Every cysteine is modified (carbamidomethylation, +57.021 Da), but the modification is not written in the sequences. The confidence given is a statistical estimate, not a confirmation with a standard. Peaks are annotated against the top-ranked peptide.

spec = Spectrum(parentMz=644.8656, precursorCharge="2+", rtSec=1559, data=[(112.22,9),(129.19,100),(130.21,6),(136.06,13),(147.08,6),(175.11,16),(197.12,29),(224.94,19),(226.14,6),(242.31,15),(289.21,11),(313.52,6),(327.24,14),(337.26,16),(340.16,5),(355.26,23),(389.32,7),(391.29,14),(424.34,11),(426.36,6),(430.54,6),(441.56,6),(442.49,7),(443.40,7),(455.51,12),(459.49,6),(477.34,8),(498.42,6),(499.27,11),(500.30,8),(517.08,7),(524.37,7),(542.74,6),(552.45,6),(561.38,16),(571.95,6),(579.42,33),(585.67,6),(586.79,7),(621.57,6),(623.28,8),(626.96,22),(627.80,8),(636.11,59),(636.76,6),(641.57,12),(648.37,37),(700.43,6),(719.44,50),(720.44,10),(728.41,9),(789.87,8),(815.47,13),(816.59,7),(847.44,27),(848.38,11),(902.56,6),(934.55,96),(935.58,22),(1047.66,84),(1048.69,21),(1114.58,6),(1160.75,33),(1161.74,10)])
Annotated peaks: y1 = 175.11, y3 = 391.29, y5 = 561.38, y6 = 648.37, y7 = 719.44, y8 = 847.44, y9 = 934.55, y10 = 1047.66, y10^2 = 524.37, y11 = 1160.75, b2 = 242.31, b3 = 355.26, b4 = 442.49, b6 = 641.57, b7 = 728.41, b11 = 1114.58, y11-H2O^2 = 571.95, b3-H2O = 337.26, b4-H2O = 424.34, b5-H2O = 552.45, a3 = 327.24, a7 = 700.43, prec-H2O^2 = 636.11, y7 iso1 = 720.44, y8 iso1 = 848.38, y9 iso1 = 935.58, y10 iso1 = 1048.69, y11 iso1 = 1161.74
Suggested sequence: KLLSQASGLSER
Conf.: 99%
Alternatives: none
Chemical formula: C54H97N17O19
Theoretical neutral mass: 1287.7147 Da
Share of listed intensity explained: 60%
Source protein: Shikimate kinase (aroK, A0A2N9ASR7)
Protein's organism: Methylorubrum extorquens
Observed mass: 1287.717 Da

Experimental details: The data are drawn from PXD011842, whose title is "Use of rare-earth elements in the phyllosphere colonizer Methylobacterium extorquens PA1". The biological source of the sample is Methylorubrum extorquens PA1. The sample: strain: PA1; material: bacterial cells. Peptides were generated by digestion with trypsin. The fragmentation method was HCD, and the measurements were made on Orbitrap Fusion. Fragment tolerance: 0.5 m/z.